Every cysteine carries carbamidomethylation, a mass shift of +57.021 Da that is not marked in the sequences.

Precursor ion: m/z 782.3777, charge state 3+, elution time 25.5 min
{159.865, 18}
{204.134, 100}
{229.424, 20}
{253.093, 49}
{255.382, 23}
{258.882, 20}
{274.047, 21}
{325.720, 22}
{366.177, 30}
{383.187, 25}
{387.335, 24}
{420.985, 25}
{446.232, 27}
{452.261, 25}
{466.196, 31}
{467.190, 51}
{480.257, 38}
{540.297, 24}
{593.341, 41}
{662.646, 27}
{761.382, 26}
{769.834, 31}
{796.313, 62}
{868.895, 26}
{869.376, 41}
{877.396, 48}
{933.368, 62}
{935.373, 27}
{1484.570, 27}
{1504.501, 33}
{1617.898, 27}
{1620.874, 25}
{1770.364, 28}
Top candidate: VKDHITLSQGFSVHTNDM(+15.99)DGK
Confidence: 90%
Modified residues: oxidation on M18
Formula: C99H157N29O35S
Explained intensity: 48%
Cleavages seen: 8 of 20
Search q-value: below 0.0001
Fragment annotation:
y(2)	204.134
internal DHI	366.177
a(4)	452.261
y(4)	466.196
y(8)++	467.190
b(4)	480.257
b(10)++	540.297
b(5)	593.341
y(14)++	769.834
y(7)	796.313
y(8)-CH4SO	869.376
y(8)	933.368

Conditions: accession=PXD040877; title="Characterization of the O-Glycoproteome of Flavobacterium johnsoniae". Source organism: Flavobacterium johnsoniae UW101. The sample: strain: UW101; extract: SDS-PAGE gel bands, trypsin digest. The protein sample was treated with trypsin for digestion. The mass spectrometer used for acquisition was Orbitrap Fusion Lumos.